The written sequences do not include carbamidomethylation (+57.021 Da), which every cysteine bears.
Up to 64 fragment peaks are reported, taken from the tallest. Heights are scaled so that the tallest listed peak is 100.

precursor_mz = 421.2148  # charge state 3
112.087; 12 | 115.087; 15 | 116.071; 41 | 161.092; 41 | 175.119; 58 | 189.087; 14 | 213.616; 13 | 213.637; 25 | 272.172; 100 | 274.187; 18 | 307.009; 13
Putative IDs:
#1 TSTGRPNFEPR [0.90]
Modified residues: none; Chemical formula: C53H84N18O18; Precursor mass error: +1.2 ppm; Share of listed intensity explained: 64%; Order taken from the database: T1-S2, T3-E9
Identified fragments: 175.119 = y1, 272.172 = y2, 189.087 = b2, 161.092 = a2, 112.087 = Imm-R-NH3

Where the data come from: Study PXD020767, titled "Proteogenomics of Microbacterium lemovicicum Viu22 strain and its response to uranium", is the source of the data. Species: Microbacterium sp. LEw-1055. Recorded for this sample: strain: Viu22. Digestion enzyme: trypsin. The instrument used was Q Exactive HF.